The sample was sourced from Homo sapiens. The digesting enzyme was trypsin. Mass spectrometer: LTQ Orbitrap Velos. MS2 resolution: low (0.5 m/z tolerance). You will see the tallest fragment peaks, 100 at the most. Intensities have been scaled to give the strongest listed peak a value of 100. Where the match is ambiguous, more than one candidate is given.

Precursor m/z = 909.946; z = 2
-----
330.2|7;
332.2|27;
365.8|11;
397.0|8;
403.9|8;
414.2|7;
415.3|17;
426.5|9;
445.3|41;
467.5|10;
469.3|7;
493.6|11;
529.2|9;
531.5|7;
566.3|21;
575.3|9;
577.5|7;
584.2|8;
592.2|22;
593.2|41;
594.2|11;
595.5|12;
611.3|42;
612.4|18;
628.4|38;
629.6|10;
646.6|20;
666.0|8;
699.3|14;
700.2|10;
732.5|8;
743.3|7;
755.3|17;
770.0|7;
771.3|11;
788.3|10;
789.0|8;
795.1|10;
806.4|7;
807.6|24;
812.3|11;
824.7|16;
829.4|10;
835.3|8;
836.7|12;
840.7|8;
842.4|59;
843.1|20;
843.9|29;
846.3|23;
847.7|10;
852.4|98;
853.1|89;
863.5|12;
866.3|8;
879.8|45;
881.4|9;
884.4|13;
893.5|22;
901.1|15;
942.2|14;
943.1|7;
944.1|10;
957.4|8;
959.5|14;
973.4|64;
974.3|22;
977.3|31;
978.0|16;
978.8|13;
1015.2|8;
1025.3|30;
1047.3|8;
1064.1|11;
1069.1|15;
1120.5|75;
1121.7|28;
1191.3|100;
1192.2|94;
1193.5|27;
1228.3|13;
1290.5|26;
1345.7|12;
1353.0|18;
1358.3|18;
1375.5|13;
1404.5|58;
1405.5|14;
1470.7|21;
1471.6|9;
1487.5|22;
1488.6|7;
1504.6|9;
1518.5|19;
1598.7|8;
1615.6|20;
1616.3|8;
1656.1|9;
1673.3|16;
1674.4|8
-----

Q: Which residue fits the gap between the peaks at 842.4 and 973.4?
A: Subtraction gives 131.0, which matches the residue mass of methionine (M) (131.0).

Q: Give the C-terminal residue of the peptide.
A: Lysine, i.e. K.

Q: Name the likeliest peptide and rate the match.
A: DGKNNVAFMSYFLQGK (99%)

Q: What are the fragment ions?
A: 332.2 is y3 | 445.3 is y4 | 529.2 is b5 | 575.3 is y5-NH3 | 592.2 is y5 | 699.3 is b7 | 755.3 is y6 | 842.4 is y7 | 846.3 is b8 | 852.4 is y15^2+ | 901.1 is prec-H2O^2+ | 973.4 is y8 | 974.3 is y8 isotope | 977.3 is b9 | 1047.3 is b10-NH3 | 1120.5 is y9 | 1121.7 is y9 isotope | 1191.3 is y10 | 1192.2 is y10 isotope | 1290.5 is y11 | 1404.5 is y12 | 1405.5 is y12 isotope | 1470.7 is b13-NH3 | 1471.6 is b13-NH3 isotope | 1487.5 is b13 | 1488.6 is b13 isotope | 1518.5 is y13 | 1598.7 is b14-NH3 | 1615.6 is b14

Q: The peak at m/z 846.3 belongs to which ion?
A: Peak m/z 846.3 -> b8: the first 8 residues (DGKNNVAF), charge 1+.

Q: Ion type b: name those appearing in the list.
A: b5, b7, b8, b9, b13 and b14.

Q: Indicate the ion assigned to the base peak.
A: m/z 1191.3 is labelled y10, which refers to the last 10 residues (AFMSYFLQGK), charge 1+.